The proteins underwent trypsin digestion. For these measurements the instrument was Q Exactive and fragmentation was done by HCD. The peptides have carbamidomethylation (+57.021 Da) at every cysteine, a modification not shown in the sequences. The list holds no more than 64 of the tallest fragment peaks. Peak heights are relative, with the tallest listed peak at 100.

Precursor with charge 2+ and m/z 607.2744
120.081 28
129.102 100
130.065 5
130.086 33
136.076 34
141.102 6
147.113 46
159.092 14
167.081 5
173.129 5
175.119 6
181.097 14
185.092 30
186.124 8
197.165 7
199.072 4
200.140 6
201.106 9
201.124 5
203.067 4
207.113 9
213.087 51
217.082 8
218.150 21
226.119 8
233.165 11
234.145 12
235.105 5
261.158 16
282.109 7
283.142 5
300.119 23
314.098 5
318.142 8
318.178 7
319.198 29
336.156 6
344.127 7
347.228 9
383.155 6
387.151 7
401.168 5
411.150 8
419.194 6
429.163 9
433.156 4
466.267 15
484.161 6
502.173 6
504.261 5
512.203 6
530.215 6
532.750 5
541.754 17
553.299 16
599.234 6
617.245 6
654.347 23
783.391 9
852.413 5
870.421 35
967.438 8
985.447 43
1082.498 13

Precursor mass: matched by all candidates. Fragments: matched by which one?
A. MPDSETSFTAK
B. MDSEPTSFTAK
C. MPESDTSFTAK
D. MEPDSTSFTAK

A (MPDSETSFTAK).

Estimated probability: 0.99
Peak assignments: imm F at 120.081; y1-H2O at 129.102; y1-NH3 at 130.086; y1 at 147.113; internal PD-CO at 185.092; internal SE-H2O at 199.072; y2-H2O at 200.140; a2 at 201.106; y2-NH3 at 201.124; internal DS at 203.067; internal PD at 213.087; internal SE at 217.082; y2 at 218.150; internal PDS-H2O at 282.109; internal PDS at 300.119; y3 at 319.198; internal TSF at 336.156; b3 at 344.127; internal PDSE at 429.163; internal DSET at 433.156; y4 at 466.267; y10-H2O^2+ at 532.750; y10^2+ at 541.754; y5 at 553.299; internal PDSETS at 617.245; y6 at 654.347; y7 at 783.391; y8-H2O at 852.413; y8 at 870.421; y9-H2O at 967.438; y9 at 985.447; y10 at 1082.498